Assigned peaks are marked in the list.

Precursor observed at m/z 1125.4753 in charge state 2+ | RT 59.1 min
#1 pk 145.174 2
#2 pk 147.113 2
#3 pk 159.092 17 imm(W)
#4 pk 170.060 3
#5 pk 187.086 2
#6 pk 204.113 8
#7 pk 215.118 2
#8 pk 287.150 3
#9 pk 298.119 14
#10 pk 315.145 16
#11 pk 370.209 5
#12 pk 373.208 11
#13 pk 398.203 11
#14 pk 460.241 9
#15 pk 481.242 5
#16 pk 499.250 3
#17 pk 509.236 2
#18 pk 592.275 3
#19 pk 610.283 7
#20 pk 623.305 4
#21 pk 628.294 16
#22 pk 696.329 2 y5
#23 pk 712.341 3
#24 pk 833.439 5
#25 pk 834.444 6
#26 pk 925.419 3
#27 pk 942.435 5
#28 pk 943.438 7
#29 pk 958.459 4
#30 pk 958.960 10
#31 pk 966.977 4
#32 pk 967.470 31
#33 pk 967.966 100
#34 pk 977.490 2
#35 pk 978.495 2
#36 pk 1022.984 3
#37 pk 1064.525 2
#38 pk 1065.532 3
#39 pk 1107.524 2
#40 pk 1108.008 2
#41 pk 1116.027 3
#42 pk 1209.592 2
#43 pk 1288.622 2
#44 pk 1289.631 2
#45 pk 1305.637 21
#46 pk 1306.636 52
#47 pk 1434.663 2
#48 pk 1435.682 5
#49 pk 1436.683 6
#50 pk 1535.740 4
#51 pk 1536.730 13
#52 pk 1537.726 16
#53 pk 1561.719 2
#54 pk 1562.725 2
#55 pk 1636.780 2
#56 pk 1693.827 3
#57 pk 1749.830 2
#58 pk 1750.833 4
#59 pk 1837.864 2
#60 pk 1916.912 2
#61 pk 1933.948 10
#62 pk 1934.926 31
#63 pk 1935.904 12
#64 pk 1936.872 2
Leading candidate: AM[+15.9949]NDLEDSYGQQWTYEQR
P(correct): 0.60

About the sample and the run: The sample was taken from Danio rerio. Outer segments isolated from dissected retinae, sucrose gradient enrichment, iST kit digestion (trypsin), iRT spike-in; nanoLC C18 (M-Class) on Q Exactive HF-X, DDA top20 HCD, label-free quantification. Sample details: material: photoreceptor outer segments (retina); genotype: wild type sibling; time: adult, 5 months; extract: sucrose gradient enriched outer segments. The peptides result from digestion with trypsin. MS2 fragmentation method: HCD.